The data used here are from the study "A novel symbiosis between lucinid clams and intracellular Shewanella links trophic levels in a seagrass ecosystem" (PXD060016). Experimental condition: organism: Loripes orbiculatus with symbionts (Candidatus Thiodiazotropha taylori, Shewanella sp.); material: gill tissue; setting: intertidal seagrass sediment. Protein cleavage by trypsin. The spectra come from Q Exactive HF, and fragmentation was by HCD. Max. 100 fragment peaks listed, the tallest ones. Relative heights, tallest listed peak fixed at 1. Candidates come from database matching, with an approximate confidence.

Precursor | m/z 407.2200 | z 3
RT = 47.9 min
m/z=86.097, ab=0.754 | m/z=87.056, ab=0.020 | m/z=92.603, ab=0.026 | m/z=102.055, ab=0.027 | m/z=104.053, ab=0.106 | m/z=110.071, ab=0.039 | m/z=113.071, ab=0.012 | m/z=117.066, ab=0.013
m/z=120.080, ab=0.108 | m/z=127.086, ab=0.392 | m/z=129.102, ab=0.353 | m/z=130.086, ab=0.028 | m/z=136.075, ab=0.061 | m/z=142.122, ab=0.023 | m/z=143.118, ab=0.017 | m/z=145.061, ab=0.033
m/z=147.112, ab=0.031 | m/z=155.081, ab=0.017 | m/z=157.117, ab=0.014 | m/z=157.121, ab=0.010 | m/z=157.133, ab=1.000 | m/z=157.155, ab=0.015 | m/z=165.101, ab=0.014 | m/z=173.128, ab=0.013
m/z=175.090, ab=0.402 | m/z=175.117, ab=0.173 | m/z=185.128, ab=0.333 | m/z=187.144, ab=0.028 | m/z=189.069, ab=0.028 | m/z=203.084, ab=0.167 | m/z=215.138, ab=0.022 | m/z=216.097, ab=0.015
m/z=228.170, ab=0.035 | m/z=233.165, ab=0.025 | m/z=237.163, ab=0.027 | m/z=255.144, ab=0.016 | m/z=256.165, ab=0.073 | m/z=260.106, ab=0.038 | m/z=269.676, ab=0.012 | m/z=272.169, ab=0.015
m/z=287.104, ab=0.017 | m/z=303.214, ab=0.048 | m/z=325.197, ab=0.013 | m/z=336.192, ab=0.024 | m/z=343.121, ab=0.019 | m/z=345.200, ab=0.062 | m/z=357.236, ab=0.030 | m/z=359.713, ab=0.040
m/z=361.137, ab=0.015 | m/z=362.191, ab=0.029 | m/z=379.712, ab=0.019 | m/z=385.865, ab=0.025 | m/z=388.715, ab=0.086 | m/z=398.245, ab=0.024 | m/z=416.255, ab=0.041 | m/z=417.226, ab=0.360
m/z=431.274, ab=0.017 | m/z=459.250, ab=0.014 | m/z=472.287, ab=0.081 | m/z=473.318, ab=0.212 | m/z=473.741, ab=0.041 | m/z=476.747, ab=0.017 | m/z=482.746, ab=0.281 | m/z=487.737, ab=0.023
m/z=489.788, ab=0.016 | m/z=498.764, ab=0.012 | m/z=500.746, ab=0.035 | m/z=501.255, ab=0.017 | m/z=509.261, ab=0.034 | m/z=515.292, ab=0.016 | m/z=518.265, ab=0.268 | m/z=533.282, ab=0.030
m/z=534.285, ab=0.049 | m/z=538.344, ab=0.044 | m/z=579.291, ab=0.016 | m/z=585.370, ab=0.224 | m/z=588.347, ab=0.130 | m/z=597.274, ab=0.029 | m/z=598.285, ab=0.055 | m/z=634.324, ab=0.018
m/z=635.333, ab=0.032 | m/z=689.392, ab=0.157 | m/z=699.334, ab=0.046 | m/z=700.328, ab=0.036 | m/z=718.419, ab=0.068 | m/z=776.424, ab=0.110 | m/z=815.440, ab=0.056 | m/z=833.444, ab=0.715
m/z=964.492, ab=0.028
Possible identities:
1. AIAMGSTDGLKR - 0.99
Chemical formula: C50H90N16O17S
Theoretical neutral mass: 1218.6391 Da
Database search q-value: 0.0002
Source protein: ATP synthase subunit beta (atpD, A0A9E4T4J2)
Position in protein: 52-63
Order not shown by the fragments: A1-I2, G9-L10
Fragment assignments:
86.097 immonium L/I
104.053 immonium M
117.066 int GS-CO
145.061 int GS
157.133 a2
175.090 int AM-CO
175.117 y1
185.128 b2
189.069 int MG
203.084 int AM
228.170 a3
237.163 y4++
256.165 b3
260.106 int AMG
303.214 y2
336.192 y6-H2O++
345.200 y6++
361.137 int GSTD
379.712 y7-H2O++
388.715 y7++
417.226 y8++
473.318 y4
473.741 y9-H2O++
482.746 y9++
509.261 y10-H2O++
518.265 y10++
588.347 y5
689.392 y6
776.424 y7
815.440 y8-H2O
833.444 y8
964.492 y9